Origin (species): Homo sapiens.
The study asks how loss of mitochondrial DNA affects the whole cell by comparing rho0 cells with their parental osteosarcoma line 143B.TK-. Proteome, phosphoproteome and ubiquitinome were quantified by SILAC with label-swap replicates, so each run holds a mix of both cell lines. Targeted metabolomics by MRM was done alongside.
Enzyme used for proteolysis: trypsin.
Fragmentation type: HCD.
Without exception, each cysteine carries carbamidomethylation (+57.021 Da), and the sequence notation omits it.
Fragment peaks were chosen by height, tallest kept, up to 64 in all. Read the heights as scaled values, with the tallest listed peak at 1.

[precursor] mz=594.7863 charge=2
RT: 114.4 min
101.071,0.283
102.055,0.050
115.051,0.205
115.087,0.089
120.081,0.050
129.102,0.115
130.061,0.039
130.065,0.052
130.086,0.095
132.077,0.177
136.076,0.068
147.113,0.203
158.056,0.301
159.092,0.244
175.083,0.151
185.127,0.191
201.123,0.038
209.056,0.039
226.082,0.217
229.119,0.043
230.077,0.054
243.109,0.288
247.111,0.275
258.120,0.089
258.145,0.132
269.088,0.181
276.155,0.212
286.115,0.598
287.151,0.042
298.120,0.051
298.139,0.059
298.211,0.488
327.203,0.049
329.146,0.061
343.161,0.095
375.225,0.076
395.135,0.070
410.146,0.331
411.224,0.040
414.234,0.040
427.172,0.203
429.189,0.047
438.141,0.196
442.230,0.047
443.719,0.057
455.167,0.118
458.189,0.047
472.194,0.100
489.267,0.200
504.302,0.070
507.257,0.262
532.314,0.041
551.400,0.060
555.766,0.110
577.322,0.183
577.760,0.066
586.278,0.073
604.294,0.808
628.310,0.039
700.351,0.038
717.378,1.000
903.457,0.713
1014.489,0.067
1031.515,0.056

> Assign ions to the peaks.
147.113 [y1 +K] | 276.155 [y2 +E] | 375.225 [y3 +V] | 489.267 [y4 +N] | 604.294 [y5 +D] | 717.378 [y6 +I] | 903.457 [y7 +W] | 1031.515 [y8 +Q] | 158.056 [b1 +[+43.0058]-N] | 286.115 [b2 +Q] | 472.194 [b3 +W] | 129.102 [y1-H2O] | 130.086 [y1-NH3] | 258.145 [y2-H2O] | 700.351 [y6-NH3] | 443.719 [y7-NH3(2+)] | 1014.489 [y8-NH3] | 507.257 [y8-H2O(2+)] | 269.088 [b2-NH3] | 455.167 [b3-NH3] | 130.061 [a1] | 258.120 [a2] | 586.278 [p-NH3(2+)] | 201.123 [internal-ID-CO] | 229.119 [internal-ID] | 230.077 [internal-DN] | 329.146 [internal-DNV] | 343.161 [internal-IDN] | 442.230 [internal-IDNV] | 458.189 [internal-DNVE] | 101.071 [imm. Q] | 102.055 [imm. E] | 159.092 [imm. W]

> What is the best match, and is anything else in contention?
[+43.0058]-NQWIDNVEK [99%]

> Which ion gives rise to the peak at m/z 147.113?
Assignment for m/z 147.113: y1, i.e. the last residue (K), charge 1+.